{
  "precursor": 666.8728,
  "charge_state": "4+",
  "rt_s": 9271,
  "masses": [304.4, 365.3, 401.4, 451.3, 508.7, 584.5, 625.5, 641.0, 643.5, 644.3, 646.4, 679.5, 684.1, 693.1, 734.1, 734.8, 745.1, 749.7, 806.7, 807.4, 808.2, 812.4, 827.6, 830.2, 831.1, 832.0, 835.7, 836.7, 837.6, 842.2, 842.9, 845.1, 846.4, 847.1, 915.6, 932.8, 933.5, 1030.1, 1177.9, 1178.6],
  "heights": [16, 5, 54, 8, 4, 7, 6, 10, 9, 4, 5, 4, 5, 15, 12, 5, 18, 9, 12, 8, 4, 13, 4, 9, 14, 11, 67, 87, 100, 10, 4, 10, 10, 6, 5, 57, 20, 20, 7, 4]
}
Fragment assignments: 304.4 y2^2+; 401.4 b4^2+; 451.3 y1; 584.5 y7^2+; 641.0 y8^2+; 643.5 b8^2+; 693.1 b9^2+; 734.1 y10^2+; 749.7 b10^2+; 806.7 b11^2+; 807.4 y11^2+; 835.7 y4; 842.2 b12^2+; 915.6 b13^2+; 932.8 y13^2+
Leading candidate: [TMTpro]-RQPDSYFSVLNAFIDRK[TMTpro], 99%
PTMs: a TMTpro tag on the N-terminus and a TMTpro tag on K17
Molecular formula: C109[13C]14H192N28[15N]4O33
Monoisotopic mass: 2663.4681 Da
Mass error: -2.2 ppm
Intensity explained: 44%
Bond coverage: 11 of 16
Protein match: Cysteine protease ATG4B (ATG4B, Q9Y4P1)
Observed mass: 2663.462 Da

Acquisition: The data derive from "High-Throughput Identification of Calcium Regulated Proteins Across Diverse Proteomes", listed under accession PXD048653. The sample analysed here came from Homo sapiens. Sample conditions: strain: HEK293T; material: cell lysate, soluble fraction after heating; treatment: thermal gradient 42-62 °C (PISA); fraction: 3. The digest was prepared with trypsin. Fragmentation was carried out by CID, with Orbitrap Eclipse as the instrument. Fragment tolerance: 0.5 m/z.